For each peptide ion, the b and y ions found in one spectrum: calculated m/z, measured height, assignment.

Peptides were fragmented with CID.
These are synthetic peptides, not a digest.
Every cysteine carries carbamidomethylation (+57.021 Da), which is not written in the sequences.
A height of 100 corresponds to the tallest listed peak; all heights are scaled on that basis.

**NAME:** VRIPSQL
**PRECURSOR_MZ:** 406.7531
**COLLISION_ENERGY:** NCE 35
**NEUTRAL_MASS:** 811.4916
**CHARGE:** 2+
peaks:
moz = 132.102, intensity = 22, id = y1
moz = 256.177, intensity = 18, id = b2
moz = 260.160, intensity = 7, id = y2
moz = 277.176, intensity = 8, id = b5++
moz = 341.206, intensity = 92, id = b6++
moz = 347.193, intensity = 6, id = y3
moz = 357.219, intensity = 12, id = y6++
moz = 369.261, intensity = 38, id = b3
moz = 444.245, intensity = 34, id = y4
moz = 466.314, intensity = 5, id = b4
moz = 553.346, intensity = 19, id = b5
moz = 557.329, intensity = 23, id = y5
moz = 681.404, intensity = 100, id = b6
moz = 713.430, intensity = 2, id = y6
END

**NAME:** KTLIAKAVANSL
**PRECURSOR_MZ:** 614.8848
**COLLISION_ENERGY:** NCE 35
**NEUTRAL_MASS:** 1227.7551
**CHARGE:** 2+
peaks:
moz = 219.134, intensity = 10, id = y2
moz = 230.150, intensity = 12, id = b2
moz = 328.229, intensity = 6, id = b6++
moz = 333.177, intensity = 9, id = y3
moz = 343.234, intensity = 9, id = b3
moz = 351.711, intensity = 2, id = y7++
moz = 363.747, intensity = 1, id = b7++
moz = 387.229, intensity = 10, id = y8++
moz = 404.214, intensity = 13, id = y4
moz = 413.281, intensity = 6, id = b8++
moz = 443.771, intensity = 6, id = y9++
moz = 448.800, intensity = 6, id = b9++
moz = 456.318, intensity = 39, id = b4
moz = 500.314, intensity = 13, id = y10++
moz = 503.282, intensity = 11, id = y5
moz = 505.821, intensity = 29, id = b10++
moz = 527.355, intensity = 43, id = b5
moz = 549.338, intensity = 28, id = b11++
moz = 550.837, intensity = 2, id = y11++
moz = 574.320, intensity = 19, id = y6
moz = 655.450, intensity = 27, id = b6
moz = 702.414, intensity = 35, id = y7
moz = 726.487, intensity = 23, id = b7
moz = 773.452, intensity = 87, id = y8
moz = 825.556, intensity = 78, id = b8
moz = 886.536, intensity = 49, id = y9
moz = 896.593, intensity = 44, id = b9
moz = 999.620, intensity = 63, id = y10
moz = 1010.636, intensity = 15, id = b10
moz = 1100.667, intensity = 100, id = y11
END

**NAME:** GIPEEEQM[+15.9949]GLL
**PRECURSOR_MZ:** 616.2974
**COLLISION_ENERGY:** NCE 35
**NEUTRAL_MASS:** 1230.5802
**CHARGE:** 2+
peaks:
moz = 245.186, intensity = 3, id = y2
moz = 302.207, intensity = 7, id = y3
moz = 397.208, intensity = 33, id = b4
moz = 449.243, intensity = 30, id = y4
moz = 526.251, intensity = 63, id = b5
moz = 577.301, intensity = 100, id = y5
moz = 655.293, intensity = 80, id = b6
moz = 706.344, intensity = 67, id = y6
moz = 783.352, intensity = 30, id = b7
moz = 835.387, intensity = 60, id = y7
moz = 930.387, intensity = 40, id = b8
moz = 987.409, intensity = 53, id = b9
moz = 1061.482, intensity = 10, id = y9
moz = 1100.493, intensity = 93, id = b10
END

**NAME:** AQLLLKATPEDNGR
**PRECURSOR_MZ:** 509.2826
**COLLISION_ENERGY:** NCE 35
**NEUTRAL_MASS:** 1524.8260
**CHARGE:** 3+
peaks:
moz = 175.119, intensity = 1, id = y1
moz = 200.103, intensity = 19, id = b2
moz = 313.187, intensity = 12, id = b3
moz = 344.156, intensity = 34, id = y6++
moz = 346.183, intensity = 2, id = y3
moz = 394.680, intensity = 3, id = y7++
moz = 420.271, intensity = 9, id = b8++
moz = 426.271, intensity = 6, id = b4
moz = 430.199, intensity = 2, id = y8++
moz = 461.210, intensity = 2, id = y4
moz = 468.797, intensity = 2, id = b9++
moz = 494.246, intensity = 13, id = y9++
moz = 539.355, intensity = 4, id = b5
moz = 550.788, intensity = 24, id = y10++
moz = 590.253, intensity = 2, id = y5
moz = 607.330, intensity = 41, id = y11++
moz = 663.872, intensity = 100, id = y12++
moz = 687.306, intensity = 19, id = y6
moz = 738.487, intensity = 2, id = b7
moz = 839.535, intensity = 10, id = b8
END

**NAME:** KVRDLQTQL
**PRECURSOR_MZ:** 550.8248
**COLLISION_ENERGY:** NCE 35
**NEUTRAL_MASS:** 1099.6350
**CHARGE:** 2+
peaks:
moz = 260.160, intensity = 7, id = y2
moz = 361.208, intensity = 17, id = y3
moz = 370.724, intensity = 6, id = b6++
moz = 384.272, intensity = 10, id = b3
moz = 421.248, intensity = 14, id = b7++
moz = 437.243, intensity = 2, id = y7++
moz = 485.277, intensity = 100, id = b8++
moz = 486.777, intensity = 3, id = y8++
moz = 489.267, intensity = 5, id = y4
moz = 499.299, intensity = 33, id = b4
moz = 602.351, intensity = 8, id = y5
moz = 612.383, intensity = 17, id = b5
moz = 717.378, intensity = 1, id = y6
moz = 740.441, intensity = 55, id = b6
moz = 841.489, intensity = 20, id = b7
moz = 873.479, intensity = 10, id = y7
moz = 969.548, intensity = 2, id = b8
moz = 972.547, intensity = 11, id = y8
END

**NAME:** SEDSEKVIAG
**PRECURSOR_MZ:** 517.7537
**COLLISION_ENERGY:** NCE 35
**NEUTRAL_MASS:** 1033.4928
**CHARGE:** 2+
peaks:
moz = 147.076, intensity = 3, id = y2
moz = 217.082, intensity = 11, id = b2
moz = 260.160, intensity = 5, id = y3
moz = 332.109, intensity = 7, id = b3
moz = 338.643, intensity = 8, id = b6++
moz = 352.203, intensity = 2, id = y7++
moz = 359.229, intensity = 1, id = y4
moz = 388.177, intensity = 3, id = b7++
moz = 409.716, intensity = 2, id = y8++
moz = 419.141, intensity = 5, id = b4
moz = 444.719, intensity = 20, id = b8++
moz = 474.238, intensity = 5, id = y9++
moz = 480.238, intensity = 100, id = b9++
moz = 487.324, intensity = 12, id = y5
moz = 548.183, intensity = 9, id = b5
moz = 616.366, intensity = 4, id = y6
moz = 676.278, intensity = 2, id = b6
moz = 703.398, intensity = 7, id = y7
moz = 775.347, intensity = 12, id = b7
moz = 818.425, intensity = 23, id = y8
moz = 888.431, intensity = 47, id = b8
END